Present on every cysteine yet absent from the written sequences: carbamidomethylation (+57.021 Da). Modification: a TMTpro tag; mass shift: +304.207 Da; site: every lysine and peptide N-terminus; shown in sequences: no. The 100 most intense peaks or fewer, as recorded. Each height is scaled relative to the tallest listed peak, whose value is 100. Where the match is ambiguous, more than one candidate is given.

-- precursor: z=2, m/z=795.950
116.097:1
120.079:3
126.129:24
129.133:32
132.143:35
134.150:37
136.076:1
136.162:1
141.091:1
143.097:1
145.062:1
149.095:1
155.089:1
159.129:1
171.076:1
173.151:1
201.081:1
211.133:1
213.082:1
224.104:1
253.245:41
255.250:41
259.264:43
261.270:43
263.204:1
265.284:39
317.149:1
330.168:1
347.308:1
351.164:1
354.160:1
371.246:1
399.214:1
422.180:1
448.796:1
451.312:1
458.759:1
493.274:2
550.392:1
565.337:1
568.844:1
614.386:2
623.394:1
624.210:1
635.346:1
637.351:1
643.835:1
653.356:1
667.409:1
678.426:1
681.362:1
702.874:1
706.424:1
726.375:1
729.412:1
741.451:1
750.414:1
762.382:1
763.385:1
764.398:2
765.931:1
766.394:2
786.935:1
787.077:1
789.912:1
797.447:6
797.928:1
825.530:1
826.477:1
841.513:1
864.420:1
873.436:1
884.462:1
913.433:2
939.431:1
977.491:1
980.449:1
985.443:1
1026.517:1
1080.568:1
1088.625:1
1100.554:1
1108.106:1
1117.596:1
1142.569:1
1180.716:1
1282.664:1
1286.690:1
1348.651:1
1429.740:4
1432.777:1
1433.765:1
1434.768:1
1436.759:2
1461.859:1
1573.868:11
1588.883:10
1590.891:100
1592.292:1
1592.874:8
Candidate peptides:
* MGAADNIYK: 75%
* MGDQQLYK: 15%
The fragments do not clearly separate these candidates.
Measured neutral mass: 1589.885 Da
Annotation for the leading candidate:
m/z 451.312: y(1)
m/z 614.386: y(2)
m/z 841.513: y(4)
m/z 493.274: b(2)
m/z 635.346: b(4)
m/z 864.420: b(6)
m/z 977.491: b(7)
m/z 786.935: p-H2O^2
m/z 1590.891: p
m/z 136.076: imm(Y)
m/z 126.129: tag reporter
m/z 129.133: tag reporter
m/z 132.143: tag reporter
m/z 134.150: tag reporter

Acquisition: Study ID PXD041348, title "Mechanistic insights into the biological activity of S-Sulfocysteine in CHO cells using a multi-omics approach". The analysed material came from Cricetulus griseus. Sample details: run type: fraction series; strain: CHO-K1 GS; material: cells; extract: tryptic peptides, high pH reversed-phase fraction; fraction: fraction 3. Cleaved with trypsin. These spectra were measured on timsTOF Pro.